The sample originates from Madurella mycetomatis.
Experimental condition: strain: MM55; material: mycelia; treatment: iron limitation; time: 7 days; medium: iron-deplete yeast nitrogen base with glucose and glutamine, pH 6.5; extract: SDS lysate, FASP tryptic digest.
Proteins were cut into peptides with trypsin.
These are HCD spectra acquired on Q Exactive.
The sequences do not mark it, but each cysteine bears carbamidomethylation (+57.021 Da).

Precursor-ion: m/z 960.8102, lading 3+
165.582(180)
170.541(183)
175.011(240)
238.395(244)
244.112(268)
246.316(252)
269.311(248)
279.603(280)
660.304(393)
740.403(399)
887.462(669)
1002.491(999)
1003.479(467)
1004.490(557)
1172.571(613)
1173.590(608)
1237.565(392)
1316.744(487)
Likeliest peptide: LSSSAQTSIEIDSLFEGIDFYTSITR [0.60]
Measured neutral mass: 2879.409 Da
Peak labels:
1002.491	y_8
887.462	y_7
1004.490	b_10